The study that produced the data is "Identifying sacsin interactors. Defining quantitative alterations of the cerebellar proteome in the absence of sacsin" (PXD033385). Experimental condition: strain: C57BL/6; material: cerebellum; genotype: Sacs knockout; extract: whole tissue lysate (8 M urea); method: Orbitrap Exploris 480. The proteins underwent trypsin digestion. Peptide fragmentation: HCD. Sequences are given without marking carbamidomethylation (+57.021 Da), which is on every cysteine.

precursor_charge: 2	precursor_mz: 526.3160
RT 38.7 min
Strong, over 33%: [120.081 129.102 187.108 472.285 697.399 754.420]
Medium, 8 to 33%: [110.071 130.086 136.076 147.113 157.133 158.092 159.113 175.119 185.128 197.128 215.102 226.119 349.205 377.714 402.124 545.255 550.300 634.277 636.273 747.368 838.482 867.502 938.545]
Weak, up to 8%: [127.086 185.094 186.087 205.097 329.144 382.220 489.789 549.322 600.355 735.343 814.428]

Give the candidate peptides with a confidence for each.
{"LALGPQPSLR": "99%"}

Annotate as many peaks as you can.
y7: 754.420
y4: 472.285
y6: 697.399
b2: 185.128
y8: 867.502
a2: 157.133
y1: 175.119
y6 2+: 349.205
y9: 938.545
y7 2+: 377.714
y1-NH3: 158.092

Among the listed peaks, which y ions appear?
y1, y4, y6, y7, y8 and y9.

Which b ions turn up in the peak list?
b2.

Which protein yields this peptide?
SH3 and multiple ankyrin repeat domains protein 1 (SHANK1, Q9Y566, Homo sapiens), residues 1039 to 1048; it is shared, with other genes numbering 1.

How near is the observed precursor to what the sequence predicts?
Calc. m/z 526.3166, error -1.1 ppm.